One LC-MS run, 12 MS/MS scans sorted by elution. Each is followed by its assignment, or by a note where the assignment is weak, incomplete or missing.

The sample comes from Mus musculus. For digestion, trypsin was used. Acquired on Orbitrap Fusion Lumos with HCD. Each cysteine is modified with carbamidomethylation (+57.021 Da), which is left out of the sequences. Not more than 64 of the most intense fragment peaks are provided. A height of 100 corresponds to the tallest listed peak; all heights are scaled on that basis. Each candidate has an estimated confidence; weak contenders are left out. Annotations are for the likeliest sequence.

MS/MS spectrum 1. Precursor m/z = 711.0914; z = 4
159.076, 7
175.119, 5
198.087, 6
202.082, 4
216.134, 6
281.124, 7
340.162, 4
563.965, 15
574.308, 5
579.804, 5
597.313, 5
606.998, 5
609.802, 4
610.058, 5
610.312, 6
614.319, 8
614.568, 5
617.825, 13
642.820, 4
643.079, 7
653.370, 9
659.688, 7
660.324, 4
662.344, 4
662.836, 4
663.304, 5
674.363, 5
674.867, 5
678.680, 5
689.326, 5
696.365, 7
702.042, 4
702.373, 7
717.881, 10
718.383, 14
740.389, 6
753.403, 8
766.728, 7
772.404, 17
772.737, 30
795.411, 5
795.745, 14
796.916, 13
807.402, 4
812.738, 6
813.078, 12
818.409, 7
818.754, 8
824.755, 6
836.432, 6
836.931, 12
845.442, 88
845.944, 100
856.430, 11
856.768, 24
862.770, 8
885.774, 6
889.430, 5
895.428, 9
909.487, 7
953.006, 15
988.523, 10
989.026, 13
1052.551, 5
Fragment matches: y1 +R at 175.119, y6 at 653.370, y10++ at 574.308, y11++ +S at 617.825, y12++ +L at 674.363, y13++ +S at 717.881, y14++ +A at 753.403, y15++ +S at 796.916, y16++ +P at 845.442, y16+++ at 563.965, y17++ +K at 909.487, y18++ +S at 953.006, y19++ +A at 988.523, y20++ +Q at 1052.551, y20+++ at 702.042, y22+++ +PN at 772.404, b2 +AS at 159.076, y16-H2O++ at 836.432, y16-NH3++ at 836.931, b3-H2O at 198.087, internal-SGG at 202.082, internal-PNQ at 340.162, y12++ isotope at 674.867, y20+++ isotope at 702.373, y13++ isotope at 718.383, y22+++ isotope at 772.737, y16++ isotope at 845.944, y19++ isotope at 989.026
Possible identities: {"ASGGSS[+79.9663]PNQASKPSASLSSHNRPPVQGR": "likely, 80%", "ASGGS[+79.9663]SPNQASKPSASLSSHNRPPVQGR": "long shot, 15%", "AS[+79.9663]GGSSPNQASKPSASLSSHNRPPVQGR": "long shot, 5%"}
Species: Mus musculus

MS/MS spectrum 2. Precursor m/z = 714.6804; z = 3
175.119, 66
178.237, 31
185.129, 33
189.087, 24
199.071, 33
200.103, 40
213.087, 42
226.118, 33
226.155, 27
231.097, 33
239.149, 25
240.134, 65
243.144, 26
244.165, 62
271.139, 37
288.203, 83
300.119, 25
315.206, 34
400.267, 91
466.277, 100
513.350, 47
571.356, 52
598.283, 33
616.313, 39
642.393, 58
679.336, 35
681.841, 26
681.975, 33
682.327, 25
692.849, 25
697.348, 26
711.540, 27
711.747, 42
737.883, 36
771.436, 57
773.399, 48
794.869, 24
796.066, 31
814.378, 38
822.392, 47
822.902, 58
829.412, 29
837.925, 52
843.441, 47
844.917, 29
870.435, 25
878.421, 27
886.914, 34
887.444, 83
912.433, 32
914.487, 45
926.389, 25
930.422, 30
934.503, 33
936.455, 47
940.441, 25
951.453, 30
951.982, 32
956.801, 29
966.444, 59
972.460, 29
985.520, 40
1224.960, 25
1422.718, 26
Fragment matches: y1 +R at 175.119, y4 +PPP at 466.277, y15++ at 822.392, y16++ +E at 886.914, y17++ +V at 936.455, b3 +AAG at 200.103, b4 +A at 271.139, b10 at 930.422, y11-NH3++ at 598.283, y14-H3PO4++ at 737.883, y15-H3PO4++ at 773.399, y16-H3PO4++ at 837.925, y17-H3PO4++ at 887.444, b10-H2O at 912.433, a4 at 243.144
Possible identities: {"AAGAVEAVCTGHTGKVS[+79.9663]PPPR": "likely, 75%", "AAGAVEAVCTGHT[+79.9663]GKVSPPPR": "long shot, 5%", "AAGAVEAVCT[+79.9663]GHTGKVSPPPR": "long shot, 5%"}
Species: Mus musculus

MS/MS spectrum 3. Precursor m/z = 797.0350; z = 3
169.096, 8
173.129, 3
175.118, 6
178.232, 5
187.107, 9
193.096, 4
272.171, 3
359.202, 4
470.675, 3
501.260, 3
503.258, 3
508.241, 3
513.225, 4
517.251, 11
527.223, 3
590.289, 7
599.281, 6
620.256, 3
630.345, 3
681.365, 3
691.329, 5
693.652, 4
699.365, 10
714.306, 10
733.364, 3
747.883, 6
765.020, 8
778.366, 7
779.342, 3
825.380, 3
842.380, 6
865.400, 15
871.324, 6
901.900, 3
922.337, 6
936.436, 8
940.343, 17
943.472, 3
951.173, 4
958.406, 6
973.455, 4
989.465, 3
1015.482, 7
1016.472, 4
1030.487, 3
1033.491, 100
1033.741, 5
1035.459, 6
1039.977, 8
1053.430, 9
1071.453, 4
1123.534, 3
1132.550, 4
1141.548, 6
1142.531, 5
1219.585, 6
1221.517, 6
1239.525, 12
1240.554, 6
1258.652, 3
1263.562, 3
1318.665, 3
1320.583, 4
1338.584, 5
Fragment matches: y1 +R at 175.118, y3 +PS at 359.202, y5 +GS at 503.258, y6 +S at 590.289, y7 +T at 691.329, y8 +S at 778.366, y9 +S at 865.400, y10 +A at 936.436, y11 +P at 1033.491, y11++ at 517.251, y12 +V at 1132.550, y13 +S at 1219.585, y14 +V at 1318.665, b7 at 871.324, b9 +SI at 1071.453, y11-H2O at 1015.482, y11-NH3 at 1016.472, y11-H2O++ at 508.241, b8-H2O at 940.343, b8-H2O++ at 470.675, b9-H3PO4 at 973.455, b9-H2O at 1053.430, b9-H2O++ at 527.223, b11-H2O at 1239.525, b11-H2O++ at 620.256, b12-H3PO4 at 1258.652, b12-H2O at 1338.584, internal-PA at 169.096, internal-VS at 187.107
Possible identities: {"ETRTS[+79.9663]SESIVSVPASSTSGSPSR": "long shot, 35%", "ETRTSS[+79.9663]ESIVSVPASSTSGSPSR": "long shot, 25%", "ETRT[+79.9663]SSESIVSVPASSTSGSPSR": "long shot, 20%", "ET[+79.9663]RTSSESIVSVPASSTSGSPSR": "long shot, 20%"}
Species: Mus musculus

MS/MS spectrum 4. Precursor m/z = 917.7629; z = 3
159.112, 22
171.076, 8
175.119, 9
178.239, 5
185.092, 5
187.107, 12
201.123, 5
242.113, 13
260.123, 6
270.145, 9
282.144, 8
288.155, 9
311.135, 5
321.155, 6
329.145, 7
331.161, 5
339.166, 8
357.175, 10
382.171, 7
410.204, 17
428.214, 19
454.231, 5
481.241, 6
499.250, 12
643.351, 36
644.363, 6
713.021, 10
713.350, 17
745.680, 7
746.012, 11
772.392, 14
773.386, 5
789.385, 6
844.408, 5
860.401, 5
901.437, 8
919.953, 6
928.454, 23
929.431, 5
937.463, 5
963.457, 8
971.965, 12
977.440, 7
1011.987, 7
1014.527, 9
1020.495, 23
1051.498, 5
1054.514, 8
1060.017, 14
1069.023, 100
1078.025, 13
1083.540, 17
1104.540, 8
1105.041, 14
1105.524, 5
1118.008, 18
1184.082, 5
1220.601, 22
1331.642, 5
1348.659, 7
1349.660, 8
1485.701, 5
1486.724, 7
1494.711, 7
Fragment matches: y1 +R at 175.119, y6 at 643.351, y7 +E at 772.392, y8 +E at 901.437, y9 +L at 1014.527, y17++ at 977.440, y20++ +PPS at 1118.008, b2 +SV at 187.107, b3 +T at 288.155, y10-H3PO4 at 1083.540, y11-H3PO4 at 1220.601, y12-H3PO4 at 1348.659, y13-H3PO4 at 1485.701, y15-H3PO4++ at 844.408, y17-H3PO4++ at 928.454, y18-H3PO4++ at 971.965, y19-H3PO4++ at 1020.495, y20-H3PO4++ at 1069.023, y21-H3PO4++ at 1104.540, b3-H2O at 270.145, b4-H2O at 357.175, b5-H2O at 428.214, b6-H2O at 499.250, b21-H3PO4++ at 1054.514, a2 at 159.112, internal-PS at 185.092, internal-VT at 201.123, internal-TSA-H2O at 242.113, internal-TSA at 260.123, internal-PPS at 282.144, internal-TSAA at 331.161, internal-PSPAT at 454.231, y21-H3PO4++ isotope at 1105.041, y12-H3PO4 isotope at 1349.660
Possible identities: {"SVTSAAPPSPATTHQHS[+79.9663]LEEPSNGIR": "near certain, 99%"}
Theoretical neutral mass: 2750.2661 Da; Species: Mus musculus

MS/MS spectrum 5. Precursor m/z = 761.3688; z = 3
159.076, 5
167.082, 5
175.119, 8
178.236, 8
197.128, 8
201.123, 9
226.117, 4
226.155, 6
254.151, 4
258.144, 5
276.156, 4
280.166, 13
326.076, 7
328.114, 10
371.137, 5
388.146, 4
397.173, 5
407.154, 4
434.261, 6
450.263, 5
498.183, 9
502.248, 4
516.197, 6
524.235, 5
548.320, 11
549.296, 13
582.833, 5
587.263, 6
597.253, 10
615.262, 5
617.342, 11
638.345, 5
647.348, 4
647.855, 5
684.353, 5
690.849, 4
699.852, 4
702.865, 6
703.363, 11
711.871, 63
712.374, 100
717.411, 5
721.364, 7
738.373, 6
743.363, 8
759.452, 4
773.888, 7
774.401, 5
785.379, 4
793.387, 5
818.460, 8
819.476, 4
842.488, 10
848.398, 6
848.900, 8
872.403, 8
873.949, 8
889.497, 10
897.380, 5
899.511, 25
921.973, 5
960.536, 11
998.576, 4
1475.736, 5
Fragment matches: y2 +EK at 276.156, y6 at 717.411, y7 +T at 818.460, y8 +A at 889.497, y9 +A at 960.536, y14 at 1475.736, y14++ at 738.373, y15++ +A at 773.888, y17++ +TV at 873.949, b2 +TG at 159.076, b3 +S[+79.9663] at 326.076, y2-H2O at 258.144, y18-NH3++ at 921.973, b7-H3PO4 at 638.345
Possible identities: {"TGS[+79.9663]PLTVATGNDQAATEAKIEK": "very likely, 85%"}
Theoretical neutral mass: 2281.0839 Da; Species: Mus musculus

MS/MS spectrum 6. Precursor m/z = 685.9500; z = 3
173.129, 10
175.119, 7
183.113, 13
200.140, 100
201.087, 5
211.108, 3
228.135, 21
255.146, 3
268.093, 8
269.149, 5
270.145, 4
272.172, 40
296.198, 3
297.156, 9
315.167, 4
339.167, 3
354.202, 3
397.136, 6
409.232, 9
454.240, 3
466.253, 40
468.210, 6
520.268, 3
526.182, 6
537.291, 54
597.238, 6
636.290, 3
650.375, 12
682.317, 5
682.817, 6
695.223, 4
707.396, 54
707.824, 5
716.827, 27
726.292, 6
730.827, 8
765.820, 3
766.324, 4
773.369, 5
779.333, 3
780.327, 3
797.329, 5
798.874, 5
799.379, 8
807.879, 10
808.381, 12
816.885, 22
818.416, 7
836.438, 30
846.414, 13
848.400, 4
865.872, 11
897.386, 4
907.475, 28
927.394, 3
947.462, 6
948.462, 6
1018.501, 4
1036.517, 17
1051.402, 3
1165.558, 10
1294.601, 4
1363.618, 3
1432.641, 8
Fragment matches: y1 +R at 175.119, y2 +P at 272.172, y3 +H at 409.232, y4 +G at 466.253, y5 +A at 537.291, y5++ at 269.149, y6 +L at 650.375, y7 +G at 707.396, y7++ at 354.202, y8 +E at 836.438, y9 +A at 907.475, y9++ at 454.240, y10 +E at 1036.517, y11 +E at 1165.558, y12 +E at 1294.601, b2 +NI at 228.135, b3 +S at 315.167, y2-NH3 at 255.146, y5-NH3 at 520.268, y10-H2O at 1018.501, y13-H3PO4 at 1363.618, y13-H3PO4++ at 682.317, y14-H3PO4++ at 765.820, y16-H3PO4++ at 865.872, b2-NH3 at 211.108, b3-H2O at 297.156, b9-H3PO4 at 1051.402, a2 at 200.140, internal-EA at 201.087, y13-H3PO4++ isotope at 682.817, y14-H3PO4++ isotope at 766.324
Possible identities: {"NISLS[+79.9663]S[+79.9663]EEEAEGLAGHPR": "very likely, 90%"}
Theoretical neutral mass: 2054.8347 Da; Species: Mus musculus

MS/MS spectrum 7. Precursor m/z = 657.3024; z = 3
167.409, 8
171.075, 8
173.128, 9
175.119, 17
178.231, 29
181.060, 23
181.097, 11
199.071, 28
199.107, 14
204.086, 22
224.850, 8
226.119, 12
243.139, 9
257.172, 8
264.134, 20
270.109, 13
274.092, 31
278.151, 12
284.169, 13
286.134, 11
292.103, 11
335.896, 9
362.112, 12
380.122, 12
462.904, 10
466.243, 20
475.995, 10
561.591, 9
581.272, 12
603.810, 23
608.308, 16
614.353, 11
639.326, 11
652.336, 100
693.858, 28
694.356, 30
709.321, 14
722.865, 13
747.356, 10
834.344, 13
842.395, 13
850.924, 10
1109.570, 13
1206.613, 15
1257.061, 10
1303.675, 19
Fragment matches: y1 +R at 175.119, y4 +GFS at 466.243, y5 +D at 581.272, y10 at 1109.570, y11 +P at 1206.613, y11++ at 603.810, y12 +P at 1303.675, y12++ at 652.336, y13-H3PO4++ at 693.858, b2-H2O at 199.071, b3-H2O at 270.109, internal-PTT[+79.9663]-H2O at 362.112, internal-PTT[+79.9663] at 380.122, y13-H3PO4++ isotope at 694.356
Possible identities: {"[+42.0106]-SSAPTT[+79.9663]PPSVDKVDGFSR": "toss-up, 50%", "[+42.0106]-SS[+79.9663]APTTPPSVDKVDGFSR": "long shot, 25%", "[+42.0106]-S[+79.9663]SAPTTPPSVDKVDGFSR": "long shot, 15%"}
Species: Mus musculus

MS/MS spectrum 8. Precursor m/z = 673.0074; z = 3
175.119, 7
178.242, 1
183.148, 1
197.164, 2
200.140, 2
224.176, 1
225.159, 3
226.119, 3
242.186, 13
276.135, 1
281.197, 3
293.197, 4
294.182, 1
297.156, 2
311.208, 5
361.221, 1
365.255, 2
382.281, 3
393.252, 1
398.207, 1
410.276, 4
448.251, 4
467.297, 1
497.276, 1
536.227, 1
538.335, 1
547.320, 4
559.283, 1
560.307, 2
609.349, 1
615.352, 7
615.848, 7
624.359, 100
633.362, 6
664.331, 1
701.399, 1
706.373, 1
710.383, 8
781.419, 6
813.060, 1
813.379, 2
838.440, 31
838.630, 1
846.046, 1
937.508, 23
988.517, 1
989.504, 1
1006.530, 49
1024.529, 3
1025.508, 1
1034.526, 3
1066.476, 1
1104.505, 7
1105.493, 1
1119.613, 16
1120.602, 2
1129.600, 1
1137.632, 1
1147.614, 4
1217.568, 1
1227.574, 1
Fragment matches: y1 +R at 175.119, b9 at 1006.530, b10 +L at 1119.613, b9-H2O at 988.517
Possible identities: {"SM[+15.9949]VVSPLYILVEGLS[+79.9663]ASR": "long shot, 25%", "SM[+15.9949]VVSPLYILVEGLSAS[+79.9663]R": "long shot, 20%", "PQALCTQPEPHGSPVSRR": "long shot, 5%"}

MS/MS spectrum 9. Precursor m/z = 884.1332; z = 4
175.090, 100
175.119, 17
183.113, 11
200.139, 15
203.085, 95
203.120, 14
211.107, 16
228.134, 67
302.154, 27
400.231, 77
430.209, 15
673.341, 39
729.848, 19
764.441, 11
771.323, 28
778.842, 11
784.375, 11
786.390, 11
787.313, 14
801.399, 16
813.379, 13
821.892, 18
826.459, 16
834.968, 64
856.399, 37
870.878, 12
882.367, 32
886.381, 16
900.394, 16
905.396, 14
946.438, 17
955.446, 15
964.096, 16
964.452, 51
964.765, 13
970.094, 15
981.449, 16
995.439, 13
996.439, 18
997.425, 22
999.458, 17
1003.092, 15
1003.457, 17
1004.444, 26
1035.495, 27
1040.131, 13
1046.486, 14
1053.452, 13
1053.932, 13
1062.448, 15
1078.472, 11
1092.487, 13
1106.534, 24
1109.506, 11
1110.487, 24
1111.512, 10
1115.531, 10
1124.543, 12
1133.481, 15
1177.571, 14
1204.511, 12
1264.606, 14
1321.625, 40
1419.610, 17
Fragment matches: y1 +R at 175.119, y3 +PQ at 400.231, y6 +GFS[+79.9663] at 771.323, y8 +YQ at 1062.448, y9 +A at 1133.481, y10 +A at 1204.511, y13 +GSA at 1419.610, y14++ +H at 778.842, y16++ +PS at 870.878, b2 +AM at 203.085, b3 +V at 302.154, b4 +Q at 430.209, y6-H3PO4 at 673.341, y7-H3PO4 at 801.399, y7-NH3 at 882.367, y8-H3PO4 at 964.452, y9-H3PO4 at 1035.495, y10-H3PO4 at 1106.534, y11-H3PO4 at 1177.571, y12-H3PO4 at 1264.606, y13-H3PO4 at 1321.625, y14-H3PO4++ at 729.848, y16-H3PO4++ at 821.892, y17-H3PO4++ at 905.396, y19-H3PO4++ at 1004.444, a2 at 175.090, internal-VQ-CO at 200.139, internal-VQ at 228.134
Possible identities: {"AMVQVSDQTMHSIPTS[+79.9663]PSHGSAAAYQGFS[+79.9663]PQR": "very likely, 95%"}
Theoretical neutral mass: 3532.4942 Da; Species: Mus musculus

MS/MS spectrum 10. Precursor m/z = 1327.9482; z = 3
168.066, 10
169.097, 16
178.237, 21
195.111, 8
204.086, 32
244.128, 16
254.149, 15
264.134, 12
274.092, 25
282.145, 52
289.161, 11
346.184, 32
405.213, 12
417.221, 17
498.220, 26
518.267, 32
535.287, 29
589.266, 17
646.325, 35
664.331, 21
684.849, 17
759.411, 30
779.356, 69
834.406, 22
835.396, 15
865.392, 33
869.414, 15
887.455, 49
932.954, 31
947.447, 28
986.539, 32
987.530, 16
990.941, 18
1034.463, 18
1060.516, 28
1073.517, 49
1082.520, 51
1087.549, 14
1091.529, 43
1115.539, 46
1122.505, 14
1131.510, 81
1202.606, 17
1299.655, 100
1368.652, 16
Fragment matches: y3 +GGR at 289.161, y4 +G at 346.184, y5 +A at 417.221, y6 +T at 518.267, y7 +Q at 646.325, y8 +L at 759.411, y9 +Q at 887.455, y10 +V at 986.539, y12 +SE at 1202.606, y13 +P at 1299.655, y19++ at 990.941, y20++ +S at 1034.463, y22++ +PP at 1131.510, b3 +QYL at 405.213, y14-H3PO4++ at 684.849, y22-H3PO4++ at 1082.520, y22-H2O++ at 1122.505, b5-NH3 at 589.266, b8-H2O at 869.414, a2 at 264.134, internal-PA at 169.097, internal-PP at 195.111, internal-PGV at 254.149, internal-SPP at 282.145, internal-PGVED at 498.220, internal-PPSPGV at 535.287
Possible identities: {"QYLNSPPSPGVEDPAPAPPSPGVCTS[+79.9663]PSEVQLQTAGGGR": "very likely, 85%"}
Theoretical neutral mass: 3980.8252 Da; Species: Mus musculus

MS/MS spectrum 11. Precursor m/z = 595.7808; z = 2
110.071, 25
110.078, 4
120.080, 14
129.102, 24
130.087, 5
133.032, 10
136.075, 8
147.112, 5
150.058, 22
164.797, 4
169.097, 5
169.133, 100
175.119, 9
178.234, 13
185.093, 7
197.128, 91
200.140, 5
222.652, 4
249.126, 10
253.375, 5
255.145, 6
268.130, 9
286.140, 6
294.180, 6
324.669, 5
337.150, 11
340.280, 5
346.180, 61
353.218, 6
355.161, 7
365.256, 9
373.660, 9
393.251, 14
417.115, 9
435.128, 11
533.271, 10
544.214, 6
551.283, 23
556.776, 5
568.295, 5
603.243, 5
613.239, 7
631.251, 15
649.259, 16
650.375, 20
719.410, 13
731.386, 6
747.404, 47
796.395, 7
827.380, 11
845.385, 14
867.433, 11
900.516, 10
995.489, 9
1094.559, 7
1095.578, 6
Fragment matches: y1 +M at 150.058, y2 +V at 249.126, y3 +P at 346.180, b2 +SP at 185.093, b3 +T at 286.140, b6 +S[+79.9663]PV at 649.259, b8 +PV at 845.385, b3-H2O at 268.130, b4-H3PO4 at 355.161, b4-H2O at 435.128, b6-H3PO4 at 551.283, b6-H2O at 631.251, b8-H3PO4 at 747.404, b8-H2O at 827.380, internal-PVP at 294.180, internal-PVPV at 393.251
Possible identities: {"SPTS[+79.9663]PVPVPVM": "very likely, 95%"}
Theoretical neutral mass: 1189.5454 Da; Species: Mus musculus

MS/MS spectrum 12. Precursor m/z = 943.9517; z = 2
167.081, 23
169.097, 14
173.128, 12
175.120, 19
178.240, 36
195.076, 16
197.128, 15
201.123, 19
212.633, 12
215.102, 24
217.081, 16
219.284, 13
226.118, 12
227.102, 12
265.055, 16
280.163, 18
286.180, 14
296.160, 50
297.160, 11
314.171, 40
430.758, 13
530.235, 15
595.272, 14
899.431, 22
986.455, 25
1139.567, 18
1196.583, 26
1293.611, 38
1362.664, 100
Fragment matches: y1 +R at 175.120, y7 at 899.431, y8 +S at 986.455, y10 +PL at 1196.583, b2 +[+42.0106]-AT at 215.102, b3 +V at 314.171, y12-H3PO4 at 1362.664, b3-H2O at 296.160, a3 at 286.180, internal-TV-CO at 173.128, internal-TV at 201.123
Possible identities: {"[+42.0106]-ATVIPS[+79.9663]PLSLGEDFYR": "very likely, 90%"}
Theoretical neutral mass: 1885.8863 Da; Species: Mus musculus